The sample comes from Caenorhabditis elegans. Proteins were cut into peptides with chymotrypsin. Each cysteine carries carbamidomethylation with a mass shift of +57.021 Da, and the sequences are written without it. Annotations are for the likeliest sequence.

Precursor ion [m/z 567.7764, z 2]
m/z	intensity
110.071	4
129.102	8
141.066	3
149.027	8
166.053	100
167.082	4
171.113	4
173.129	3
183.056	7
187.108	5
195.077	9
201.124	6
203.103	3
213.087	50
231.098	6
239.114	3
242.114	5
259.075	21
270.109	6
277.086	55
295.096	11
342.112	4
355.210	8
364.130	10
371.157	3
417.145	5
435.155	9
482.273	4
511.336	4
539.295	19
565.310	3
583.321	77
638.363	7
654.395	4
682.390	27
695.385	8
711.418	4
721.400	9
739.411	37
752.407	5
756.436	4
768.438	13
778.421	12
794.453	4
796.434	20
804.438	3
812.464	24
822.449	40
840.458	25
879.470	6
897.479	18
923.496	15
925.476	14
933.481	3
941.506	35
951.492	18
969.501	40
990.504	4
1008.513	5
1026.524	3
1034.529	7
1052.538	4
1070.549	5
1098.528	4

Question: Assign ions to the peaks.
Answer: 166.05 -> y_1 | 295.10 -> y_2 | 355.21 -> b_3 | 583.32 -> b_5 | 682.39 -> b_6 | 739.41 -> b_7 | 840.46 -> b_8 | 969.50 -> b_9 | 231.10 -> y_2-CH4SO | 277.09 -> y_2-H2O | 435.16 -> y_4-H2O | 565.31 -> b_5-H2O | 721.40 -> b_7-H2O | 822.45 -> b_8-H2O | 951.49 -> b_9-H2O | 171.11 -> a_2 | 654.40 -> a_6 | 711.42 -> a_7 | 812.46 -> a_8 | 941.51 -> a_9 | 482.27 -> internal-PRLD | 638.36 -> internal-PRLDVG

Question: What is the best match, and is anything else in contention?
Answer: TPRLDVGTEM(ox) (prob. 0.99)

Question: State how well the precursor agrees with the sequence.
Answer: The theoretical m/z is 567.7766, which gives an error of -0.4 ppm.

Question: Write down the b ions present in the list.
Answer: b3, b5, b6, b7, b8 and b9.

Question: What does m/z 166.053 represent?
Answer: m/z 166.053 = y_1; the last residue (M), charge 1+.